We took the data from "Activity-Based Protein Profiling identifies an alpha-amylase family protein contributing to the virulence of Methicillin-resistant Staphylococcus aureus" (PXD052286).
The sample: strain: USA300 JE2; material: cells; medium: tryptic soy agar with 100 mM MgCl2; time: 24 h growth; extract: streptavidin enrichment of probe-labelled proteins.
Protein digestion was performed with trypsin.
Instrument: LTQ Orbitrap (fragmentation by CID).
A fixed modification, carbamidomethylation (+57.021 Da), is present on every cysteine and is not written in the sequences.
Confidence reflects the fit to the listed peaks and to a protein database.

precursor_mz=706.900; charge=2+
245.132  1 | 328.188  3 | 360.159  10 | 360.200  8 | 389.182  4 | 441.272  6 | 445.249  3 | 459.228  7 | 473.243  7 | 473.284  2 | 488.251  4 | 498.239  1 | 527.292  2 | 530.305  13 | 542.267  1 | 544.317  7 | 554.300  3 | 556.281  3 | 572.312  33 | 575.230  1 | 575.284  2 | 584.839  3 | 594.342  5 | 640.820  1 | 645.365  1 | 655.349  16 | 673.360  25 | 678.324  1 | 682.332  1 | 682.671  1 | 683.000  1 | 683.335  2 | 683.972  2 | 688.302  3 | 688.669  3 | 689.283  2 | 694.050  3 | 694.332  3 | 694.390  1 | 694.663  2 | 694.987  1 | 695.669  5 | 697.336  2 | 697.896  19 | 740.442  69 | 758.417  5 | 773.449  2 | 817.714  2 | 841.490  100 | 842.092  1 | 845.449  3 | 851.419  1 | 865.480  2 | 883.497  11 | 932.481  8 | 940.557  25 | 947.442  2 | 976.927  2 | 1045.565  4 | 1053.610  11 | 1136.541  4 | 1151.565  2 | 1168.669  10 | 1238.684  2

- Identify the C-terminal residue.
  R (arginine).

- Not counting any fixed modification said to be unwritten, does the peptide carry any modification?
  No modification to report.

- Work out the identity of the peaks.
  360.20 y_3+, 473.28 y_4+, 530.31 y_5+, 740.44 y_7+, 841.49 y_8+, 940.56 y_9+, 1168.67 y_11+, 584.84 y_11++, 245.13 b_2+, 360.16 b_3+, 473.24 b_4+, 572.31 b_5+, 673.36 b_6+, 883.50 b_8+, 1053.61 b_10+, 1238.68 b_12+, 554.30 b_5-H2O+, 655.35 b_6-H2O+, 865.48 b_8-H2O+, 445.25 a_4+, 544.32 a_5+, 645.37 a_6+, 697.90 prec-H2O++, 328.19 DLV internal, 459.23 MDLV internal

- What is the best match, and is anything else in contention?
  IMDLVTPIGLGQR
How sure: 99%
Could also be: none

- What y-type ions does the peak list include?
  y3, y4, y5, y7, y8, y9 and y11.

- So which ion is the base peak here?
  For m/z 841.490, the assignment is y_8+: the last 8 residues (TPIGLGQR), charge 1+.